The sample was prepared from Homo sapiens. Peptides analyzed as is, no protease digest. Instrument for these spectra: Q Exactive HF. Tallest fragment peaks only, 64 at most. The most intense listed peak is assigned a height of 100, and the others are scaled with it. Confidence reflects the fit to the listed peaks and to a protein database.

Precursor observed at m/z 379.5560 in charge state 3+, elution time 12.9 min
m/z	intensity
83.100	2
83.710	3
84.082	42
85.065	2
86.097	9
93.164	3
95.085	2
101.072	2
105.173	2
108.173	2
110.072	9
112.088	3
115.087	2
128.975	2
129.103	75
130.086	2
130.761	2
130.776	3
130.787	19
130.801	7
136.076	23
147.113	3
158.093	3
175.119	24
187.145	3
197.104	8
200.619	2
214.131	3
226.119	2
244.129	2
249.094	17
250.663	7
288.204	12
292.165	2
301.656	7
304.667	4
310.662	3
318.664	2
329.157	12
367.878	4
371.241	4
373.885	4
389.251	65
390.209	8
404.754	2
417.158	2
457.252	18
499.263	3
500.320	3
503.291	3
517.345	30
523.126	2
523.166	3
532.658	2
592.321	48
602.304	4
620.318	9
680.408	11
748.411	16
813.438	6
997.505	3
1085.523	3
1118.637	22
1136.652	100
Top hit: GRDKYKTLR, high, 99%
PTMs: none
Elemental formula: C49H85N17O14
Precursor error: -0.0 ppm
Intensity explained: 66%
Stretches of unproven order: G1-R2
Ion assignments:
imm(K-NH3) 84.082
imm(L/I) 86.097
imm(R-NH3) 112.088
imm(Y) 136.076
y1-NH3 158.093
y1 175.119
b2-NH3 197.104
b2 214.131
y4-NH3++ 250.663
y2 288.204
b5-H2O++ 301.656
b5++ 310.662
b3 329.157
y3-H2O 371.241
y3 389.251
y6++ 404.754
b4 457.252
y4-NH3 500.320
y4 517.345
a5 592.321
b5-H2O 602.304
b5 620.318
y5 680.408
b6 748.411
parent 1136.652